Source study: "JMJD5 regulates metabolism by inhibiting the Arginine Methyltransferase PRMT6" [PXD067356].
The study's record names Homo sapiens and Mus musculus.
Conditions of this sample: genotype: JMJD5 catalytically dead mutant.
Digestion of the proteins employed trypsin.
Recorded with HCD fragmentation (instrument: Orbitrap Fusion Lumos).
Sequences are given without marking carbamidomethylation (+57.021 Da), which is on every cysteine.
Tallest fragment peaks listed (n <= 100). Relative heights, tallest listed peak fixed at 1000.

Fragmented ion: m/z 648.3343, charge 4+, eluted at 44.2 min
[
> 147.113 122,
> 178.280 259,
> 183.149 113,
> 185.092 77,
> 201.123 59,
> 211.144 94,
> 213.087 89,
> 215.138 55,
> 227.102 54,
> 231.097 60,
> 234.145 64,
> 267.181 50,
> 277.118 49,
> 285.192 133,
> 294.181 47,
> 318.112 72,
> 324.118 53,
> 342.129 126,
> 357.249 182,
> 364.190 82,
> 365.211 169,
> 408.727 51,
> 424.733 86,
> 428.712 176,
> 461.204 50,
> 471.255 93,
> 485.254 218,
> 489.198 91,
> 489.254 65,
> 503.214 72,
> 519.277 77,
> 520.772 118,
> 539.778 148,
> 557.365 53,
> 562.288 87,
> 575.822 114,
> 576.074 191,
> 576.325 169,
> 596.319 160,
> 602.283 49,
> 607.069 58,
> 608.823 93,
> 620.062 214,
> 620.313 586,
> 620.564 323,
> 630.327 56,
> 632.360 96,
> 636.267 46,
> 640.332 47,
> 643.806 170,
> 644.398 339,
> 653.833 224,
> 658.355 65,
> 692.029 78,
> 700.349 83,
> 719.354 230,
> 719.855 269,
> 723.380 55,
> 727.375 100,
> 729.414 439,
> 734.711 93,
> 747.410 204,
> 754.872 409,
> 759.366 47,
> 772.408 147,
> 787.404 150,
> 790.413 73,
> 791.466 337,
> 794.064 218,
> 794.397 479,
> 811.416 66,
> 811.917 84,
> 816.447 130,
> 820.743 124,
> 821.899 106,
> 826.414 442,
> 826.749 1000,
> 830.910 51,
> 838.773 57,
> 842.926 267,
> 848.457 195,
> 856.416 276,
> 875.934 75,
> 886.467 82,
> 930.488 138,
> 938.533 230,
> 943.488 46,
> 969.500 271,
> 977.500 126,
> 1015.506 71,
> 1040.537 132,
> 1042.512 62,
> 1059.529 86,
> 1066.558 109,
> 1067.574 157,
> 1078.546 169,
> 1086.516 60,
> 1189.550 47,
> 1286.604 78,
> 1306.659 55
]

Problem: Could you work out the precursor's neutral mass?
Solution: 2589.308 Da = 4 × (m/z − 1.00728).

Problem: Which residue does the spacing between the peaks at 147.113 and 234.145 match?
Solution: The interval measures 87.032 and matches serine (S), residue mass 87.032.

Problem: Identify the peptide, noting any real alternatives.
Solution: {"IPSARSLDEIAMDLTETGTQRASK": "98%"}

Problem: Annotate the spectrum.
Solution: y1 (147.113), a2 (183.149), b2 (211.144), y2 (234.145), int(AMD) (318.112), y8++ (424.733), int(MDLT) (461.204), b9++ (485.254), y9++ (489.254), y10++ (539.778), y11++ (596.319), y23++++ (620.062), y23++++ isotope (620.313), y23++++ 2nd isotope (620.564), y12++ (653.833), b13++ (700.349), y13++ (719.354), y13++ isotope (719.855), y7 (747.410), y14++ (754.872), y22+++ (794.064), y22+++ isotope (794.397), y15++ (811.416), y15++ isotope (811.917), y23+++ (826.414), y23+++ isotope (826.749), y8 (848.457), y16++ (875.934), b9 (969.500), y9 (977.500), y10 (1078.546), y12 (1306.659)